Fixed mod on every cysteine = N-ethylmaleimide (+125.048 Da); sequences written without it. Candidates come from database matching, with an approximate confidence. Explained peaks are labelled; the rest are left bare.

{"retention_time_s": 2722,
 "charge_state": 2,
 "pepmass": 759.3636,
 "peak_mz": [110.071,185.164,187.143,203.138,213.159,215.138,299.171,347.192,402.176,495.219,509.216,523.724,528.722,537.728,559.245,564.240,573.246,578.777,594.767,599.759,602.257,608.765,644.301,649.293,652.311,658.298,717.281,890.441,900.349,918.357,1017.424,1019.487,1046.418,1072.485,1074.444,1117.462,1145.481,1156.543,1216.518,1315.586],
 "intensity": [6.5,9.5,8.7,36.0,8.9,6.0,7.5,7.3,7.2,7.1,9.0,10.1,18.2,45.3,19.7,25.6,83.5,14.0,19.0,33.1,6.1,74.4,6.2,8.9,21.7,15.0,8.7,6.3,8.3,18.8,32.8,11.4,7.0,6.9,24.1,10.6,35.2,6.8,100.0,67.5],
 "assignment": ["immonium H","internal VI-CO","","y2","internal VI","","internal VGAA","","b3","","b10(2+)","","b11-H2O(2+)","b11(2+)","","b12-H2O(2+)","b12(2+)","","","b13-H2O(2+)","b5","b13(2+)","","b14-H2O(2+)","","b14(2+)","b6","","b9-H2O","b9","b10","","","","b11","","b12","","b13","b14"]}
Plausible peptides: {"TYHAEDGSGVGAAVIA": "99%"}
PTMs: none | Formula: C65H100N18O24 | Monoisotopic mass: 1516.7158 Da | Mass error: -2.1 ppm | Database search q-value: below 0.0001 | Measured neutral mass: 1516.713 Da | Specificity: one end was not made by the enzyme

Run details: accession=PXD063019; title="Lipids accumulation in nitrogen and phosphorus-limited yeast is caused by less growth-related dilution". Species in the dataset: Yarrowia lipolytica and Rhodotorula toruloides. Experimental condition: strain: IFO0880; material: cells; method: label-free data-dependent acquisition, Orbitrap Fusion Lumos. Cleaved with trypsin. The experiment used HCD for fragmentation.